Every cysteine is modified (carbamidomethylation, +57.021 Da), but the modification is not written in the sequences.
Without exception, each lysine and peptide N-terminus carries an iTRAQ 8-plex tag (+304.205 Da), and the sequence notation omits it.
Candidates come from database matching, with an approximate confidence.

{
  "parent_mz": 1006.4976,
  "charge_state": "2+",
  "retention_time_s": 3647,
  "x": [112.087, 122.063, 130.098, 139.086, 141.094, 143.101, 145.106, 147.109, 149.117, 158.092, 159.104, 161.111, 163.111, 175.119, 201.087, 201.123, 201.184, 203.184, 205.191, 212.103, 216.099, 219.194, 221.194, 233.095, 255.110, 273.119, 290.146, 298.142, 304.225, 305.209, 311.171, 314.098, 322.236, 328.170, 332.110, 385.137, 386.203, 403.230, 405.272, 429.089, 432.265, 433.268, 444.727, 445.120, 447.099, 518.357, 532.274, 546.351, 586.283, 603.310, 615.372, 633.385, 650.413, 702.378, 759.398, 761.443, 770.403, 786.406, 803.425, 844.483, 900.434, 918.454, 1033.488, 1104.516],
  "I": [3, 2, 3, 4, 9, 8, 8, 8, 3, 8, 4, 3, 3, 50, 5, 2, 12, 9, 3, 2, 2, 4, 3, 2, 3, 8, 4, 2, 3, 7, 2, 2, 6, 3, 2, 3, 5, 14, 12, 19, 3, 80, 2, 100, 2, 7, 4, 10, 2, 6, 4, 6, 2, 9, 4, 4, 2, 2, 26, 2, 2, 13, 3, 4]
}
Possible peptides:
#1 QISQM(ox)ADDTVAELDR	confident
Precursor mass error: -1.4 ppm
Backbone bonds with an ion: 14 of 14
Source protein: Ribosome-recycling factor, mitochondrial (Mrrf, Q5RKI9)
Observed mass: 2010.981 Da
Explained peaks: 112.087 [imm(R-NH3)] | 158.092 [y1-NH3] | 175.119 [y1] | 201.087 [AE internal] | 201.123 [IS internal] | 216.099 [SQ internal] | 273.119 [y2-NH3] | 290.146 [y2] | 305.209 [tag ion] | 314.098 [DDT-H2O internal] | 332.110 [DDT internal] | 386.203 [y3-NH3] | 403.230 [y3] | 405.272 [a1] | 433.268 [b1] | 518.357 [a2] | 532.274 [y4] | 546.351 [b2] | 586.283 [y5-NH3] | 603.310 [y5] | 615.372 [b3-H2O] | 633.385 [b3] | 702.378 [y6] | 761.443 [b4] | 786.406 [y7-NH3] | 803.425 [y7] | 844.483 [b5-CH4SO] | 900.434 [y8-H2O] | 918.454 [y8] | 1033.488 [y9] | 1104.516 [y10]

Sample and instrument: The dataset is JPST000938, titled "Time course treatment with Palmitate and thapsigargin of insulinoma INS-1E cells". Derived from Rattus rattus. Sample details: material: INS-1E insulinoma cells; strain: INS-1E. Protease: trypsin. Which instrument and fragmentation? LTQ Orbitrap Velos and HCD.